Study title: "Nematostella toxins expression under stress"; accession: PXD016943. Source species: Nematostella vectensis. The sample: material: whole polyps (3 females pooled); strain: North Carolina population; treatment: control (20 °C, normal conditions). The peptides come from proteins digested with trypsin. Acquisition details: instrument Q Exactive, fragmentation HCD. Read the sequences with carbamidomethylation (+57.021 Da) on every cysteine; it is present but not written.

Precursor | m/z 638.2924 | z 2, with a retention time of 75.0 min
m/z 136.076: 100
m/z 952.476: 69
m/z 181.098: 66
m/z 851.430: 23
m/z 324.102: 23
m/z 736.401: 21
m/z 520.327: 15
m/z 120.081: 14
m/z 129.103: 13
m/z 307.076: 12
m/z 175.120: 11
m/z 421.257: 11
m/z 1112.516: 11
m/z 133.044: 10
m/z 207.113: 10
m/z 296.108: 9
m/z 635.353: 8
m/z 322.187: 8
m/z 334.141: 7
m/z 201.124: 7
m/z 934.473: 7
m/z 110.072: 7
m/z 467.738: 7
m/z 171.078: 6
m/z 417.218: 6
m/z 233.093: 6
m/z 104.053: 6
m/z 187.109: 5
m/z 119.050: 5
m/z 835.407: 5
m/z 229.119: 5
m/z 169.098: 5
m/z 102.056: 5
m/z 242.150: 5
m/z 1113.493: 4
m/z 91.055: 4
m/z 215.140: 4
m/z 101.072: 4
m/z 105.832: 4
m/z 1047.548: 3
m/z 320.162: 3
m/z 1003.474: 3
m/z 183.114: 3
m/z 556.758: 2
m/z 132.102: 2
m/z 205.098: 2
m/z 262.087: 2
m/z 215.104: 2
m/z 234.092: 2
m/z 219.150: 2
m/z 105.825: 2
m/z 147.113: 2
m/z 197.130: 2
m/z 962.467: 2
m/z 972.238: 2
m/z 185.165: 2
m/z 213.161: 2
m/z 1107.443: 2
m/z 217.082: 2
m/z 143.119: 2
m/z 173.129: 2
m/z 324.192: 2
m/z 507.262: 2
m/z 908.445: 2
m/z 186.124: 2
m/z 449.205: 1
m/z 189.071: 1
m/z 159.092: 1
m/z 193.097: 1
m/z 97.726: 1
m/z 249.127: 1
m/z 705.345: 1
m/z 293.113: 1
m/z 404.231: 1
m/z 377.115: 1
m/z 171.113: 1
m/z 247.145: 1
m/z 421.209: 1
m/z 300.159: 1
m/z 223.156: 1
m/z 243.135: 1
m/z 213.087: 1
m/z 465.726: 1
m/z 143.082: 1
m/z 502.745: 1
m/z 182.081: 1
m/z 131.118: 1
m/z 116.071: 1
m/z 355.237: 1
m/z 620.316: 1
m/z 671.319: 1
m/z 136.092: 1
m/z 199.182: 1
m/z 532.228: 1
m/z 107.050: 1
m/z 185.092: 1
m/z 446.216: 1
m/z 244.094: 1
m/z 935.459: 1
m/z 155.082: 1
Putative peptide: YCTDTDVVFR (prob. 99%)
Molecular formula: C55H82N14O19S
Calculated monoisotopic mass: 1274.5601 Da
Mass error: +7.9 ppm
From protein: Xaa-Pro dipeptidase (NEMVEDRAFT_v1g236342, A7RHF5)
Stretches of unproven order: none
Peak identities:
ion	m/z
Imm-Y	136.076
y8	952.476
y7	851.430
b2	324.102
y6	736.401
y4	520.327
Imm-F	120.081
y1	175.120
y3	421.257
y9	1112.516
Imm-C(cam)	133.044
a2	296.108
y5	635.353
y2	322.187
y8-H2O	934.473
y8-H2O++	467.738
DV-CO internal	187.109
y9++	556.758
CT internal	262.087
DV internal	215.104
CT-CO internal	234.092
VF-CO internal	219.150
TD internal	217.082
y3-NH3	404.231
CTD internal	377.115
VF internal	247.145
y8-NH3	935.459